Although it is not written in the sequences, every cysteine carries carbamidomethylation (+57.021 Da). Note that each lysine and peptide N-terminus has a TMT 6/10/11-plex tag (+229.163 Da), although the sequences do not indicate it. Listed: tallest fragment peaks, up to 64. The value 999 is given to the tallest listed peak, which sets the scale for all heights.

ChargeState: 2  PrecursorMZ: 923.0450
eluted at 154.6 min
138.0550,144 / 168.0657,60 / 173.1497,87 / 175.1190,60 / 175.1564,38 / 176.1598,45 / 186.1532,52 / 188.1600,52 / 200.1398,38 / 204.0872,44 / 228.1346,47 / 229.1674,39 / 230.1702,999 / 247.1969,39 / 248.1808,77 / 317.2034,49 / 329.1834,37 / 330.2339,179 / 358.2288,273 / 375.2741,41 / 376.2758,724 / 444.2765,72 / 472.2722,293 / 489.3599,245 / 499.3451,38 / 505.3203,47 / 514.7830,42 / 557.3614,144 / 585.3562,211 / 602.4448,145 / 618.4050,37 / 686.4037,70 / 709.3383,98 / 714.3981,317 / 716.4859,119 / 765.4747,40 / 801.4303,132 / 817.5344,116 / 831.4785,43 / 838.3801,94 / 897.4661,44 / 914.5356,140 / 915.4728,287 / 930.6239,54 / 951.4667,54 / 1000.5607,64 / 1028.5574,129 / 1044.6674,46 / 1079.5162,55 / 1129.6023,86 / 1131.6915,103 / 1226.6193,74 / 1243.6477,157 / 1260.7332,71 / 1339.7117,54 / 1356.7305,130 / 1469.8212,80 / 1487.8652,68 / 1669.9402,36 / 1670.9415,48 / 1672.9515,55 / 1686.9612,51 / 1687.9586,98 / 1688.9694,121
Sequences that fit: {"QNLESNLTNLIK": "99%"}
Modified residues: only the fixed ones
Formula: C75[13C]8H143N19[15N]2O25
Calculated mass: 1844.0773 Da
Intensity explained: 76%
Backbone bonds with an ion: 11 of 11
Protein match: E3 ubiquitin-protein ligase Midline-1 (MID1, O15344)
Residues: 221-232
Precursor neutral mass: 1844.075 Da
Assignments:
230.1702: intact tag
376.2758: y1
714.3981: b4
472.2722: b2
915.4728: b6
358.2288: b1
489.3599: y2
585.3562: b3
330.2339: a1
1243.6477: b9
602.4448: y3
557.3614: a3
914.5356: prec-17(2+)
801.4303: b5
1356.7305: b10
1028.5574: b7
716.4859: y4
817.5344: y5
1131.6915: y8
1129.6023: b8
1469.8212: b11
1226.6193: b9-17
444.2765: a2
1260.7332: y9
686.4037: a4
1487.8652: y11
1000.5607: a7
930.6239: y6
1339.7117: b10-17
228.1346: int(NL)
1044.6674: y7
897.4661: b6-18
200.1398: int(NL-28)
329.1834: int(NLT)

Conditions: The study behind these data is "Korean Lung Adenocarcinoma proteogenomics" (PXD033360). The specimen is from Homo sapiens. Recorded for this sample: material: lung tissue; clinical group: never-smoker lung adenocarcinoma without EGFR or ALK alteration; extract: tryptic peptides, high-pH reversed-phase fraction, global proteome; fraction: 6. Proteins were cut into peptides with trypsin. Instrument = Q Exactive; fragmentation = HCD.